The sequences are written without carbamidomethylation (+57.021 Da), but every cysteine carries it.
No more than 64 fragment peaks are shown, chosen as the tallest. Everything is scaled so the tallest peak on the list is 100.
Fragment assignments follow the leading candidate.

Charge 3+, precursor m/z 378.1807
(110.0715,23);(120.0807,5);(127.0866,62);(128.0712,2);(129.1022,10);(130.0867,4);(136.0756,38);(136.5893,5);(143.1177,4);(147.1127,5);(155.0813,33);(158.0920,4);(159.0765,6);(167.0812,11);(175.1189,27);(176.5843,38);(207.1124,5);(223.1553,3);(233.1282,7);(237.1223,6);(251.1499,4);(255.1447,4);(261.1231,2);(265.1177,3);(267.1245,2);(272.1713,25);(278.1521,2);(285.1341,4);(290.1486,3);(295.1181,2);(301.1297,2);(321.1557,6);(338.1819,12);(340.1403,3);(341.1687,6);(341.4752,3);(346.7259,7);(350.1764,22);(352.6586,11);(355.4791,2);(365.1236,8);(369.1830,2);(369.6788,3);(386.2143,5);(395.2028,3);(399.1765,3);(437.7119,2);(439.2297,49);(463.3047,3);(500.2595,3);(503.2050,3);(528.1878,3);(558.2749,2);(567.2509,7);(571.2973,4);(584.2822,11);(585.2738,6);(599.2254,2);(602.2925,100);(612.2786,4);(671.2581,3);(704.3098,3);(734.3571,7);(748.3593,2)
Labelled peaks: y_1 = 175.12; y_2 = 272.17; y_2++ = 136.59; y_3 = 386.21; y_4 = 500.26; y_5 = 571.30; y_6 = 734.36; b_3 = 399.18; y_1-NH3 = 158.09; y_2-NH3 = 255.14; imm(H) = 110.07; imm(F) = 120.08; imm(Y) = 136.08
ID: NFHYANNPR
Match confidence: very strong
Modified residues: none; Formula: C50H69N17O14; Calculated mass: 1131.5210 Da; Bond coverage: 6 of 8; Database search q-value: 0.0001; Organism: Mus musculus; Precursor neutral mass: 1131.520 Da; Order taken from the database: N1-H3

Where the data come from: This one is from Mus musculus. Sample details: genotype: wild type; material: intestine; extract: integral membrane fraction (carbonate-extracted); time: adult. Peptides were produced with trypsin as the protease.